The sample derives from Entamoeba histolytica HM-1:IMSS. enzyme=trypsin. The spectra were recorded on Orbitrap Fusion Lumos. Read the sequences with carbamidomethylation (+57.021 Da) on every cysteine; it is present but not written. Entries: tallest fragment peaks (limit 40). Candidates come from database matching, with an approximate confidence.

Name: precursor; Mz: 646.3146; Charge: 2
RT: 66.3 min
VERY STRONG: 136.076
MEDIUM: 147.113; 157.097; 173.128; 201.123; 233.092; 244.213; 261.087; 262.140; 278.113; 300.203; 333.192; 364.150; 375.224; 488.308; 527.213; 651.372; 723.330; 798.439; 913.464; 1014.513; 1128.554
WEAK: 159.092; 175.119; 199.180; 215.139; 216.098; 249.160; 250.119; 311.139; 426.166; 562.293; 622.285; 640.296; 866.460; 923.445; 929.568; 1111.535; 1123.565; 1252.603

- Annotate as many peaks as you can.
  imm Y = 136.076; y1 = 147.113; y3 = 375.224; y2 = 262.140; b2 = 278.113; y8 = 1014.513; y6 = 798.439; y4 = 488.308; b2-NH3 = 261.087; y5 = 651.372; y7 = 913.464; TDF internal = 364.150; y9 = 1128.554; TDFY internal = 527.213; a2 = 250.119; DFY internal = 426.166; NT internal = 216.098; FY internal = 311.139; y9-NH3 = 1111.535

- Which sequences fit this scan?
  #1 YNTDFYILDK | 0.99

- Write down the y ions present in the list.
  y1, y2, y3, y4, y5, y6, y7, y8 and y9.

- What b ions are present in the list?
  b2.

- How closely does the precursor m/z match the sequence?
  From the calculated m/z, 646.3139, an error of +1.1 ppm follows.